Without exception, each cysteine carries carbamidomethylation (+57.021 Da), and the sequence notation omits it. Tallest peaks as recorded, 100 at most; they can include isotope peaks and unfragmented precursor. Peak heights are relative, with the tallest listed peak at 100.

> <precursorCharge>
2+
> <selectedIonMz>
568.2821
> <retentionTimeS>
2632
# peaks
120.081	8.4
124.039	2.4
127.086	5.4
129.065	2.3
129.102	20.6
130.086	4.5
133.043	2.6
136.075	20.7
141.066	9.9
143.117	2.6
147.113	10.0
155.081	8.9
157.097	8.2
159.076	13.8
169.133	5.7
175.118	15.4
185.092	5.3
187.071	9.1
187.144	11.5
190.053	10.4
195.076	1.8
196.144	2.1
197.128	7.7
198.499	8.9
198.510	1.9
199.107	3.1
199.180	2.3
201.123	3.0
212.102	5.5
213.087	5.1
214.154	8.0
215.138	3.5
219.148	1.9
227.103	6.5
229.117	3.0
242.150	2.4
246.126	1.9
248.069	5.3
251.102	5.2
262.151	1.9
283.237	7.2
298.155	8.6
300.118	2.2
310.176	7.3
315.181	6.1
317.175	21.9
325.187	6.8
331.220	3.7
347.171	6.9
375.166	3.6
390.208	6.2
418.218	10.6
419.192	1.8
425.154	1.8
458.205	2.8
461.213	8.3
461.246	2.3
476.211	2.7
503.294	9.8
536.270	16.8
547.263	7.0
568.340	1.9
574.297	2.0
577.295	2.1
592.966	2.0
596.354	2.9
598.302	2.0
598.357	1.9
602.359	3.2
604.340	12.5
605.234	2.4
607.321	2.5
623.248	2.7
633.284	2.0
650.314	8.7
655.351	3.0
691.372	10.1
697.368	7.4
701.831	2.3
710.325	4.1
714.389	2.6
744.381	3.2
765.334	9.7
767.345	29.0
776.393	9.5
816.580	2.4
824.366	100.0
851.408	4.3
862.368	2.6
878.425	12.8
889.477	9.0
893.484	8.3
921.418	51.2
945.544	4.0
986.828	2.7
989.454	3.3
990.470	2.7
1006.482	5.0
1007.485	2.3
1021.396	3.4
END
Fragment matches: 136.075: immonium Y; 175.118: y(1); 187.144: a(2); 197.128: b(2)-H2O; 212.102: int PGG; 215.138: b(2); 375.166: y(6)-H2O^2; 418.218: y(3); 461.213: y(8)^2; 547.263: y(4); 710.325: y(5); 767.345: y(6); 824.366: y(7); 921.418: y(8)
Possible peptides:
  LTPGGYEWGR (confident, 99%)
Modified residues: none; Calculated monoisotopic mass: 1134.5458 Da; Explained intensity: 37%; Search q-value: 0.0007; Protein: Pre-mRNA-processing-splicing factor 8 (A0A5K4F5C0); Location: 2201-2210; Taxon: Schistosoma mansoni; Precursor neutral mass: 1134.550 Da; Order not fixed by the main ion series: L1-T2, W8-G9
Looks chimeric with: GEWKPVQIDNPEYK/3 at m/z 568.28, with 147.113: y(1); 187.071: b(2); 310.176: y(2); 536.270: y(4); 650.314: y(5); 697.368: b(6); 765.334: y(6); 878.425: y(7); 1006.482: y(8)

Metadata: Derived from Schistosoma mansoni. Sample details: material: esophageal fragment of adult worm; time: adult, 45 days after mouse infection. The proteins were cleaved with trypsin. MS used: Q Exactive HF.